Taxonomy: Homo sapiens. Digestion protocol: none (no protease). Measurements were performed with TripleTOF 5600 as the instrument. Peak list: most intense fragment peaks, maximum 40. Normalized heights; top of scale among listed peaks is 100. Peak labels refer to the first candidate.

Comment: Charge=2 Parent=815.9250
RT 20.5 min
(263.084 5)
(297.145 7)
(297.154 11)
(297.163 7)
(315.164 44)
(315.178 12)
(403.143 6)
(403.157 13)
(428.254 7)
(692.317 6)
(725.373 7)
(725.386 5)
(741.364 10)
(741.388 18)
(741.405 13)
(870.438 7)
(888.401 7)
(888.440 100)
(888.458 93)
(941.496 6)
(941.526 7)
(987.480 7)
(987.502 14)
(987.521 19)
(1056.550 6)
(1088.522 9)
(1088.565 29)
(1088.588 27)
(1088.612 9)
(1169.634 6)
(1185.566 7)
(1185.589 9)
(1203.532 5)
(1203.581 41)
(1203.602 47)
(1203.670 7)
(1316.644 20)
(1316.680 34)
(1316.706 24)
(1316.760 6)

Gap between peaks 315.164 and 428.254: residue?
For a gap of 113.090, the match is leucine or isoleucine (L/I), with residue mass 113.084.

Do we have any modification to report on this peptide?
No reportable modification.

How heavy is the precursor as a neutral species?
With 1.00728 as the proton mass, (m/z − 1.00728) × 2 = 1629.835 Da.

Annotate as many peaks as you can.
263.084 [y2], 297.154 [b3-H2O], 315.164 [b3], 428.254 [b4], 692.317 [y6], 725.386 [b7-H2O], 870.438 [y8-H2O], 888.440 [y8], 987.502 [y9], 1088.565 [y10], 1185.566 [y11-H2O], 1203.581 [y11], 1316.680 [y12]

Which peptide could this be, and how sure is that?
NSLLDTVPVRSSVDE
Reliability: 99%

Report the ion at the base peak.
The peak at m/z 888.440 comes from y8, that is, the last 8 residues (PVRSSVDE), charge 1+.

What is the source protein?
Phospholipid transfer protein (PLTP, P55058), residues 197 to 211.